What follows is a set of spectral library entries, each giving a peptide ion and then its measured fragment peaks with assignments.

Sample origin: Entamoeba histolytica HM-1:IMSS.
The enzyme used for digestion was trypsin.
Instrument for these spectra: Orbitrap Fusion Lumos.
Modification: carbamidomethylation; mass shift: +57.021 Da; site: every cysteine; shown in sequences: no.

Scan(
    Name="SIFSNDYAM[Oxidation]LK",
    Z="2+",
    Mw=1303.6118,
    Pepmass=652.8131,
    productMz=[136.076,147.113,157.133,159.092,171.113,173.128,175.119,183.149,185.128,199.108,201.123,207.113,213.087,231.113,235.107,244.213,270.109,273.135,275.208,300.203,325.187,329.200,355.198,383.193,445.313,478.269,641.330,657.393,741.374,784.287,806.402,855.328,855.490,870.399,893.435,954.394,957.433,1040.504,1104.502,1114.427],
    RelativeIntensity=[199,200,999,240,126,918,67,128,221,69,279,103,73,125,81,987,142,89,118,400,124,78,111,69,97,70,82,277,75,68,70,142,105,113,128,126,193,170,173,81],
    assignment=["immonium Y","y1","","","","a2","","","","","b2","","","","","","","","","","","","","","","y4","y5","","","","y7-CH4SO","","","y7","y8-CH4SO","","y8","y9-CH4SO","y9",""]
)
Match confidence: firm

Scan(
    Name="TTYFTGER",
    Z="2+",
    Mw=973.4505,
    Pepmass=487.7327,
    productMz=[102.055,110.071,120.081,129.102,130.050,130.086,136.076,147.076,147.113,157.097,173.128,175.108,175.119,185.092,201.123,203.103,226.118,229.118,237.124,244.213,251.150,258.145,276.134,283.144,288.203,300.203,342.112,348.155,361.183,462.231,532.272,598.392,601.280,609.298,630.283,646.315,701.318,747.361,772.361,873.408],
    RelativeIntensity=[58,87,237,206,55,430,571,61,166,142,60,367,236,118,999,200,65,134,105,130,60,57,64,97,349,76,61,65,79,318,72,137,69,571,74,182,58,676,692,59],
    assignment=["immonium E","","immonium F","","","","immonium Y","","","","","a2","y1","b2-H2O","","b2","","","","","","","","","","","","b3-H2O","y3","y4","","","","y5","","","","","y6","y7"]
)
Match confidence: firm

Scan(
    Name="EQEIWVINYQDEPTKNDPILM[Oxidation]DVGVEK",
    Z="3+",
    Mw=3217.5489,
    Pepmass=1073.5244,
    productMz=[240.098,241.082,244.213,258.109,258.160,276.156,286.156,327.203,341.146,352.114,369.141,387.152,432.246,454.230,482.225,500.236,531.314,646.341,668.304,686.312,785.383,793.375,906.461,1041.586,1052.599,1116.597,1129.057,1161.052,1185.597,1217.596,1235.628,1267.129,1318.590,1328.168,1345.670,1360.169,1417.672,1603.739,1607.864,1671.866],
    RelativeIntensity=[999,128,136,375,120,119,119,103,104,209,919,579,316,183,301,149,278,149,307,100,99,127,130,117,200,423,95,179,143,252,154,242,107,182,92,242,117,127,107,165],
    assignment=["b2-H2O","b2-NH3","","b2","int. WV-CO","y2","int. WV","int. VIN","","","b3-H2O","b3","y4","","b4-H2O","b4","y5","y6","b5-H2O","b5","b6","y7","y8","","y10-CH4SO","y10","y20-CH4SO^2","y20^2","y21-CH4SO^2","y21^2","","y22^2","","y23-CH4SO^2","y12","y23^2","","","y15-CH4SO","y15"]
)
Match confidence: firm

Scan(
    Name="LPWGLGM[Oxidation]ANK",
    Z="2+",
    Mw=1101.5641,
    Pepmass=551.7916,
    productMz=[120.081,125.071,129.102,130.086,136.076,143.118,147.113,159.092,175.119,183.149,211.144,215.139,226.119,244.213,256.144,261.156,284.139,300.203,312.662,341.161,428.251,438.207,454.245,463.248,472.252,495.247,525.303,536.249,589.301,594.273,595.272,624.310,642.357,649.334,706.355,798.380,828.435,892.433,925.486,989.487],
    RelativeIntensity=[293,202,625,185,250,149,333,443,138,495,283,88,105,447,374,146,355,214,122,115,86,160,103,379,99,999,221,241,293,90,148,85,458,126,945,103,518,801,118,118],
    assignment=["","","y1-H2O","y1-NH3","","","y1","immonium W","","a2","b2","","","","int. PW-CO","y2","int. PW","","","int. PWG","","y8-NH3^2","b4","y9-CH4SO^2","y5-CH4SO","y9^2","","y5","","","","","y7-CH4SO","y6","y7","","y8-CH4SO","y8","y9-CH4SO","y9"]
)
Match confidence: firm